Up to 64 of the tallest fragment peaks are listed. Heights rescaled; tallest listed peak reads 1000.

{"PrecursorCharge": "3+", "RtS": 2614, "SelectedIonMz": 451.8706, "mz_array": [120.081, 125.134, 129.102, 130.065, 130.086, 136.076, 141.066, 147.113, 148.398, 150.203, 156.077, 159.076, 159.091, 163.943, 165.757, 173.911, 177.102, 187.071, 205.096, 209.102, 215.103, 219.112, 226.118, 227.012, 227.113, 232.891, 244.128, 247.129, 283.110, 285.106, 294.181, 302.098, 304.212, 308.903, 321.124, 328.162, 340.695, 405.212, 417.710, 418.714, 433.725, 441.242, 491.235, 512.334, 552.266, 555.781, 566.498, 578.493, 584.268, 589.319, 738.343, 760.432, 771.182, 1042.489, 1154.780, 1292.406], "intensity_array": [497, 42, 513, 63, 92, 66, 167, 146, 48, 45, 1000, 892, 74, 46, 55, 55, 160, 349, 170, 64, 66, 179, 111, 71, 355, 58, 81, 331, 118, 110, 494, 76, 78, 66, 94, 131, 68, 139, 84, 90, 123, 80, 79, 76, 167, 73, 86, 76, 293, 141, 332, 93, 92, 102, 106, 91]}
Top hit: DAADDKWEEFK
Certainty: very strong
Matched intensity: 46% | From protein: Coiled coil domain-containing protein (THSYN_13615, A0A2K8U8H0) | Position in protein: 63-73 | Organism: Candidatus Thiodictyon | Order not fixed by the main ion series: D1-A2, A3-D4
Fragment annotation: immonium F 120.081; y1-18 129.102; y1-17 130.086; y1 147.113; a2 159.076; immonium W 159.091; b2 187.071; y2 294.181; ADD internal 302.098; y3-18 405.212; y6^2+ 433.725; y7^2+ 491.235; y4 552.266; y9^2+ 584.268; y5 738.343

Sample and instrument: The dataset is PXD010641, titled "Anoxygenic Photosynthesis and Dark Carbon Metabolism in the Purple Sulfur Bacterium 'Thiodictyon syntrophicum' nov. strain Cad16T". This sample is of Candidatus Thiodictyon syntrophicum str. Cad16 origin. Sample conditions: strain: Cad16T; genome: GCA_002813775.1; material: cells from in situ dialysis bag culture; medium: autotrophic Pfennig's medium II; setting: Lake Cadagno chemocline, in situ. Proteins were digested with trypsin. MS/MS on Q Exactive, fragmentation by HCD.